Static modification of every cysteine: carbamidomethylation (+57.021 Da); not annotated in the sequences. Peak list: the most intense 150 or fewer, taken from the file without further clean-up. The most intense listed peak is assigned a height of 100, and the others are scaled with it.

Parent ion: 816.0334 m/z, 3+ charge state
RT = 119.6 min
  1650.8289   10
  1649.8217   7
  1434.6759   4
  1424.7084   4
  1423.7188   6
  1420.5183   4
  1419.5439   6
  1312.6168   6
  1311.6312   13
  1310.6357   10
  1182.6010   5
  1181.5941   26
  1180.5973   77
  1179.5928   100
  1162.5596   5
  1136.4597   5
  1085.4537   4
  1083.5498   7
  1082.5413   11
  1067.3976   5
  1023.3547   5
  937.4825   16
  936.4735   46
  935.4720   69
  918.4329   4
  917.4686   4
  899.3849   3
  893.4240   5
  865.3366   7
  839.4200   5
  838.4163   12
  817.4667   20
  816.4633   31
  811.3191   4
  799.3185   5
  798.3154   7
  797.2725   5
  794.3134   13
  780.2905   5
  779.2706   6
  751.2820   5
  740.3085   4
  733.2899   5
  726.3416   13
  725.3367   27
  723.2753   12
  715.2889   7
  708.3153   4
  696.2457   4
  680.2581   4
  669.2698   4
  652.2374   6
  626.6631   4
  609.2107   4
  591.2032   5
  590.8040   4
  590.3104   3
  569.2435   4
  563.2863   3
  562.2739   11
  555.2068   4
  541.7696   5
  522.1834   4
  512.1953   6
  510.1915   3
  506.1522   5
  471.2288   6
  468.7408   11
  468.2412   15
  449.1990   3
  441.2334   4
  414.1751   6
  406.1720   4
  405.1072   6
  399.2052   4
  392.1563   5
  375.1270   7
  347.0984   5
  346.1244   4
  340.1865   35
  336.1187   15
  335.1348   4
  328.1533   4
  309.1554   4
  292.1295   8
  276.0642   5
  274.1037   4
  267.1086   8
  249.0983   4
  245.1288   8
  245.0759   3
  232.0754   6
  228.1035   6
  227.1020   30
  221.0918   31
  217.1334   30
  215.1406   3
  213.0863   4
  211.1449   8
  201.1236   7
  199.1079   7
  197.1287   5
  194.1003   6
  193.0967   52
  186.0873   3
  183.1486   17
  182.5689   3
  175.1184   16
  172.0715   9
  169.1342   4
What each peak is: 175.1184 y1; 399.2052 y3; 562.2739 y4; 725.3367 y5; 838.4163 y6; 935.4720 y7; 468.2412 y7++; 1082.5413 y8; 541.7696 y8++; 1179.5928 y9; 590.3104 y9++; 1310.6357 y10; 1423.7188 y11; 1649.8217 y13; 221.0918 b2; 292.1295 b3; 797.2725 b7; 1136.4597 b10; 708.3153 y5-NH3; 917.4686 y7-H2O; 918.4329 y7-NH3; 1162.5596 y9-NH3; 779.2706 b7-H2O; 193.0967 a2; 183.1486 internal PI-CO; 199.1079 internal TP; 211.1449 internal PI; 217.1334 internal PF-CO; 227.1020 internal PE; 232.0754 internal AC; 245.0759 internal DE; 245.1288 internal PF; 276.0642 internal CD; 340.1865 internal PEL; 346.1244 internal DET; 405.1072 internal CDE; 441.2334 internal TPEL; 471.2288 internal PELM; 506.1522 internal CDET; 194.1003 a2 isotope; 228.1035 internal PE isotope; 468.7408 y7++ isotope; 726.3416 y5 isotope; 839.4200 y6 isotope; 936.4735 y7 isotope; 937.4825 y7 2nd isotope; 1083.5498 y8 isotope; 1180.5973 y9 isotope; 1181.5941 y9 2nd isotope; 1182.6010 y9 3rd isotope; 1311.6312 y10 isotope; 1650.8289 y13 isotope
Proposed peptide: GYACDETPELMPFPIYYSHR (confidence 0.99)
PTMs: only the fixed ones; Elemental formula: C111H156N26O33S2; Mass error: +0.6 ppm; Matched intensity: 71%; Bond coverage: 13 of 19; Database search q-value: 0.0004

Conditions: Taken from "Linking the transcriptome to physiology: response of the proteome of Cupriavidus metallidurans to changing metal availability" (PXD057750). The origin of the sample is Cupriavidus metallidurans CH34. Sample conditions: medium: Tris-buffered mineral salt medium with sodium gluconate. Digestion protease: trypsin. Fragmentation: HCD; instrument: Orbitrap Exploris 480.